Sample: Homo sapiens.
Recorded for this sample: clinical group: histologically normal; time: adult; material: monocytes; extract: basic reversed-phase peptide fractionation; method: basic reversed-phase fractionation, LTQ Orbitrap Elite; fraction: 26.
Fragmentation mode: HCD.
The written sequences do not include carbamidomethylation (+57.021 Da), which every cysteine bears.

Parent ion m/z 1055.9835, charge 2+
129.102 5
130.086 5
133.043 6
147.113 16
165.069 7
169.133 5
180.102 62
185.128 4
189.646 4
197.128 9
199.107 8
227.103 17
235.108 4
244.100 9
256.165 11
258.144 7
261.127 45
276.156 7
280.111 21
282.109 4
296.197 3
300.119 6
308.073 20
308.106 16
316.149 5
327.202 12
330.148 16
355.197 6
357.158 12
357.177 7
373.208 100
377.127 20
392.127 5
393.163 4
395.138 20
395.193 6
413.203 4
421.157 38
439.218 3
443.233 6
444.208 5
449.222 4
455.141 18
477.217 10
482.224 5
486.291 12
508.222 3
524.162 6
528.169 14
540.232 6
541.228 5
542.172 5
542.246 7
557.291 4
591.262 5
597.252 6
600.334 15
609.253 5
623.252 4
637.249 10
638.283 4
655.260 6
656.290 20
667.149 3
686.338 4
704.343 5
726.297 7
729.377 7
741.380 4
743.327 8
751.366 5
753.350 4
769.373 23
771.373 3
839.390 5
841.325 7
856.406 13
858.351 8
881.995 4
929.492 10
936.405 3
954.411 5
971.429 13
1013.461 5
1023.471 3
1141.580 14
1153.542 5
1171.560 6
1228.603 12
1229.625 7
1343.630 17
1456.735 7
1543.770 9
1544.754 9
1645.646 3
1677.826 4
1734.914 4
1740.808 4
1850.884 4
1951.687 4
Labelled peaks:
129.102	y1-H2O
130.086	y1-NH3
133.043	C(cam) immonium
147.113	y1
197.128	b2-CH4SO
258.144	y2-H2O
261.127	b2
276.156	y2
282.109	int(DSP-H2O)
300.119	int(DSP)
316.149	int(SID)
355.197	y3-H2O
357.158	b3-CH4SO
357.177	int(LEN)
373.208	y3
377.127	int(CFS-H2O)
393.163	a3
395.138	int(CFS)
413.203	int(IDSP)
421.157	b3
444.208	int(SLEN)
455.141	int(M[+15.9949]CF)
486.291	y4
508.222	int(CFSI)
542.172	int(M[+15.9949]CFS)
542.246	int(PDSLE)
591.262	b5-CH4SO
600.334	y5
637.249	b5-H2O
655.260	b5
656.290	int(PDSLEN)
704.343	b6-CH4SO
729.377	y6
929.492	y8
1141.580	y10
1228.603	y11
1343.630	y12
Match: LM[+15.9949]CFSIDSPDSLENIPEK
Confidence in the match: confident
Also possible: nothing close
Modified residues: oxidation on M2 | Chemical formula: C90H143N21O33S2 | Precursor mass error: -3.5 ppm | Residues the ladder does not order: L1-M2, F4-S5, P9-D10, S11-L12